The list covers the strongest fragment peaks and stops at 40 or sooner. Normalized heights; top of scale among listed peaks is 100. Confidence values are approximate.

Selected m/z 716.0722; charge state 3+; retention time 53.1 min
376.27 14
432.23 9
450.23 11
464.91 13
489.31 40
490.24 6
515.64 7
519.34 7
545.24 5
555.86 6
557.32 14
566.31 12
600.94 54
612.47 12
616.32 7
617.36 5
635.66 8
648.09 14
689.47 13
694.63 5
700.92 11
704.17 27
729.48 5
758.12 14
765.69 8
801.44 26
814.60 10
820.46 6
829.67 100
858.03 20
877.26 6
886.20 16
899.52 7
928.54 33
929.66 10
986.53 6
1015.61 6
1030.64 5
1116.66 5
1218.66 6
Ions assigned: 376.27 (y1 +K[+229.1629]), 489.31 (y2 +L), 928.54 (y6), 464.91 (y6^2), 1015.61 (y7 +S), 1116.66 (y8 +T), 765.69 (y12^2), 616.32 (b4), 729.48 (b5 +L), 899.52 (b7 +GL), 450.23 (b7^2), 1030.64 (b8 +M), 515.64 (b8^2), 566.31 (b9^2 +T), 1218.66 (b10 +S), 829.67 (b14^2), 886.20 (b15^2 +L), 814.60 (y5-NH3), 557.32 (b9-H2O^2), 600.94 (b10-H2O^2), 820.46 (b14-H2O^2), 490.24 (y2 isotope), 929.66 (y6 isotope)
Proposed sequence: [+229.1629]-APSMLGLMTSPENVLK[+229.1629], probability 99%
Precursor error: +0.2 ppm; Backbone bonds with an ion: 8 of 15; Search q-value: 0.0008; Protein's organism: Homo sapiens; Measured neutral mass: 2145.195 Da; Order not fixed by the main ion series: A1-M4, G6-L7, P11-V14

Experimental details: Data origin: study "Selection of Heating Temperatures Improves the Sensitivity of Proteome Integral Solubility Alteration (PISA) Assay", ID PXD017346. Sample from Homo sapiens. Experimental condition: material: cell line lysate. Protein digestion was performed with trypsin. Instrument: Orbitrap Fusion; fragmentation: CID. Low-resolution MS/MS; allow 0.5 m/z on fragment masses.